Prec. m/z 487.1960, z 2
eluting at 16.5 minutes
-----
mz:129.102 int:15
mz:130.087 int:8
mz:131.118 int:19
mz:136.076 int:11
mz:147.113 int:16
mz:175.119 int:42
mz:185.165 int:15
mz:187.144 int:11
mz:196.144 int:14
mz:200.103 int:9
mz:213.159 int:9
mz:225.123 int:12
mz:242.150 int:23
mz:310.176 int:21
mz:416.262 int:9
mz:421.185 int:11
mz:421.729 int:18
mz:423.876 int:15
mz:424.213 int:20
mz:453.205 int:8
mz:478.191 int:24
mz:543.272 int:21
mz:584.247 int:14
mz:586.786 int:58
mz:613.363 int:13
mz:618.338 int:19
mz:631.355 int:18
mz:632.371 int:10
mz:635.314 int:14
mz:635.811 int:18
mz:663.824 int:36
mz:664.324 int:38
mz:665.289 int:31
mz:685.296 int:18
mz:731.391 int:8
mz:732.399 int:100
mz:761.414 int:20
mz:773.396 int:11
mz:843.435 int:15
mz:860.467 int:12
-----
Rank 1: QC(+57.02)TYMDR - 90%
Modifications: carbamidomethylation on C2; Molecular formula: C38H60N12O14S2; Theoretical neutral mass: 972.3793 Da; Share of listed intensity explained: 15%; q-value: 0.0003; Precursor neutral mass: 972.377 Da; Stretches of unproven order: Q1-C2, M5-D6
Identified fragments: y1 175.119, y3 421.185, y4 584.247, y5 685.296, precursor-H2O++ 478.191, imm(Y) 136.076

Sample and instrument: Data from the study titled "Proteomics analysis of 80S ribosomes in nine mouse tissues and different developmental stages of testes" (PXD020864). Species: Mus musculus. Conditions of this sample: material: kidney; time: adult; extract: 80S ribosome (monosome) proteins. Digestion enzyme: trypsin. Fragmentation was carried out by HCD, with Orbitrap Fusion Lumos as the instrument.